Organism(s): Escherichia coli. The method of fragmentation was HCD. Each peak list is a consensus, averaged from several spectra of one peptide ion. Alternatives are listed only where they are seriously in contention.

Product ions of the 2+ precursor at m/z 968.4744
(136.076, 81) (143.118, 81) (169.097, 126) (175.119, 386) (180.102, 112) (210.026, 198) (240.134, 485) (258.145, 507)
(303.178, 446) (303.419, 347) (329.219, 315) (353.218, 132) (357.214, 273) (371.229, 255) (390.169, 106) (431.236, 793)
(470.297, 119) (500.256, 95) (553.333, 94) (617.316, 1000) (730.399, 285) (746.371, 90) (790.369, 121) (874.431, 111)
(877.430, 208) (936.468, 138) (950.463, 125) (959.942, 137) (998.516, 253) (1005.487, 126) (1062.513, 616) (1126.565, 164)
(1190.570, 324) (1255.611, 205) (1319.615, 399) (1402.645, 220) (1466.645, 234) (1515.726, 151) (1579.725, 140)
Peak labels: y_1 (175.119) | y_2 (303.178) | y_3 (431.236) | y_5 (730.399) | y_6 (877.430) | y_7 (1005.487) | y_8 (1062.513) | y_9 (1190.570) | y_11 (1466.645) | y_12 (1579.725) | y_12^2 (790.369) | b_3 (258.145) | b_4 (357.214) | b_5 (470.297) | b_7 (746.371) | b_8 (874.431) | b_12 (1319.615) | y_8-CH4SO (998.516) | y_9-CH4SO (1126.565) | y_10-CH4SO (1255.611) | y_11-CH4SO (1402.645) | y_12-CH4SO (1515.726) | b_2-H2O (169.097) | b_3-H2O (240.134) | b_6-CH4SO (553.333) | a_4 (329.219) | precursor-CH4SO^2 (936.468) | precursor-NH3^2 (959.942) | internal SAVL (371.229) | internal LM[Oxidation]E (390.169)
Candidates, best first:
  VSAVLM[Oxidation]EQGQM[Oxidation]IWQQR (99%)
Modifications: oxidation on M6 and oxidation on M11; Calculated monoisotopic mass: 1934.9343 Da; Explained intensity: 78%; Protein match: Outer membrane protein assembly factor BamB (bamB, P77774); Taxon: Escherichia coli